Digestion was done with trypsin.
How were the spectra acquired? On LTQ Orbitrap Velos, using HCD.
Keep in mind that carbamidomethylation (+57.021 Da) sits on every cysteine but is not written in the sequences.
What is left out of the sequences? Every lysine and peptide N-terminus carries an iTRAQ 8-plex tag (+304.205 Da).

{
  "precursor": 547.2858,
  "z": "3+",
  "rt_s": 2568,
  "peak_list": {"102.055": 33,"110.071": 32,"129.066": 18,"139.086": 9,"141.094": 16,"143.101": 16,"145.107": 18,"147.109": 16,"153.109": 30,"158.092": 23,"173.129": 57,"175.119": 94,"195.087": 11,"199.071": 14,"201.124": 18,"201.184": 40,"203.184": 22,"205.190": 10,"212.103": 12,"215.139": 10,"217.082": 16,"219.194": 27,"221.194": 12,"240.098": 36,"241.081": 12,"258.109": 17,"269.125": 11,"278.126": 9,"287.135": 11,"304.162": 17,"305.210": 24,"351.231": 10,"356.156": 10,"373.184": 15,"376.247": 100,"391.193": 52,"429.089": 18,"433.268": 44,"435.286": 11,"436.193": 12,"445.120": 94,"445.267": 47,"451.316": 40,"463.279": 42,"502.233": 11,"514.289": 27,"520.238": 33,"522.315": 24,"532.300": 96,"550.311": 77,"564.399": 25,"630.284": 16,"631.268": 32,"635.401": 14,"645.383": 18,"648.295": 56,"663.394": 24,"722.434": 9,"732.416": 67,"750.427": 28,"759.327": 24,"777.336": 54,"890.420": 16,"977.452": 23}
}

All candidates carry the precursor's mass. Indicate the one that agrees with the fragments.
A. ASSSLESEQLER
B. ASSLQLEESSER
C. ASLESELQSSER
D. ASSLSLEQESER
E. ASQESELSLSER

Option: D; peptide: ASSLSLEQESER. Counting the matched b and y ions gives 7 for A, 8 for B, 5 for C, 13 for D and 5 for E.

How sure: almost certain, 99%
Fragment annotation: immonium E = 102.06, y1-NH3 = 158.09, int SL-CO = 173.13, y1 = 175.12, int ES-H2O = 199.07, int SL = 201.12, int ES = 217.08, int EQ-H2O = 240.10, int EQ = 258.11, y2-NH3 = 287.14, y2 = 304.16, whole tag = 305.21, y3-H2O = 373.18, b1 = 376.25, y3 = 391.19, a2 = 435.29, b2-H2O = 445.27, b2 = 463.28, y4-H2O = 502.23, y4 = 520.24, a3 = 522.32, b3-H2O = 532.30, b3 = 550.31, y5-H2O = 630.28, y5-NH3 = 631.27, a4 = 635.40, b4-H2O = 645.38, y5 = 648.30, b4 = 663.39, a5 = 722.43, b5-H2O = 732.42, b5 = 750.43, y6-H2O = 759.33, y6 = 777.34, y7 = 890.42, y8 = 977.45